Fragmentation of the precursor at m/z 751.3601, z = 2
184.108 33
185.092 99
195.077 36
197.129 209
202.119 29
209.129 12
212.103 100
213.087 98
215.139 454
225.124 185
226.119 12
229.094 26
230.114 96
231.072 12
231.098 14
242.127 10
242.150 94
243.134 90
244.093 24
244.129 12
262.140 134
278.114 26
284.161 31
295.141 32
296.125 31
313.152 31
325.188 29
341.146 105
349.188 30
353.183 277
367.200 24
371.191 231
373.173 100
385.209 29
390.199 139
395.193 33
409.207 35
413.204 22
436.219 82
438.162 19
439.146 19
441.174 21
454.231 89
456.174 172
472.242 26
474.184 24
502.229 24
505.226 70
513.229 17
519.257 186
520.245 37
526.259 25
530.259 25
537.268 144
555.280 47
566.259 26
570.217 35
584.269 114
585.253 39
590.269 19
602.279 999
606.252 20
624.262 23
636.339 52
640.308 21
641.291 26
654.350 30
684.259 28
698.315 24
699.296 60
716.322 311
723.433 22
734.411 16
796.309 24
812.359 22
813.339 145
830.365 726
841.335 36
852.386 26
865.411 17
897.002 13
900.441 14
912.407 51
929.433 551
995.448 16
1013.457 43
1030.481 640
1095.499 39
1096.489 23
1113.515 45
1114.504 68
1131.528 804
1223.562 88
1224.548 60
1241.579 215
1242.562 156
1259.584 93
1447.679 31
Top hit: ELQTTVNNPDQDK, probability 99%
Modifications: none | Calculated mass: 1500.7056 Da | Precursor error: +0.0 ppm | Cleavages seen: 10 of 12 | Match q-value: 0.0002 | Protein match: Coatomer subunit beta (SEC26, P41810)
Peaks accounted for: 184.11 internal NP-CO, 185.09 internal PD-CO, 202.12 internal QT-CO, 212.10 internal NP, 213.09 internal PD, 215.14 a2, 225.12 b2-H2O, 229.09 internal NN, 230.11 internal QT, 242.15 internal LQ, 243.13 b2, 244.09 internal DQ, 244.13 y2-H2O, 262.14 y2, 341.15 internal PDQ, 353.18 b3-H2O, 371.19 b3, 373.17 y3-NH3, 390.20 y3, 441.17 internal NNPD, 454.23 b4-H2O, 456.17 internal PDQD, 472.24 b4, 505.23 y4, 555.28 b5-H2O, 584.27 y5-H2O, 585.25 y5-NH3, 602.28 y5, 654.35 b6-H2O, 698.32 y6-H2O, 699.30 y6-NH3, 716.32 y6, 812.36 y7-H2O, 813.34 y7-NH3, 830.37 y7, 900.44 b8, 912.41 y8-NH3, 929.43 y8, 1013.46 y9-NH3, 1030.48 y9, 1095.50 b10-NH3, 1113.52 y10-H2O, 1114.50 y10-NH3, 1131.53 y10, 1223.56 b11-NH3, 1241.58 y11-H2O, 1242.56 y11-NH3, 1259.58 y11

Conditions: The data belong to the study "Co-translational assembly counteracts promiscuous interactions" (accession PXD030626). Taxon: Saccharomyces cerevisiae. The study asks whether structural motifs in yeast nucleoporins drive co-translational assembly of nuclear pore subcomplexes. Quantitative mass spectrometry of StrepII-tagged Nsp1 pull-downs compared complex composition between Nup57 wild-type and Nup57 mutant strains (alpha-beta domain deletion and CCS1 chimeras with Nup82). Conditions of this sample: material: affinity pull-down eluate. Peptides were produced with trypsin as the protease. Tandem mass spectra were obtained on Orbitrap Fusion Lumos. Peaks come from MaxQuant's processed lists, in which most multiply charged fragments are given as 1+.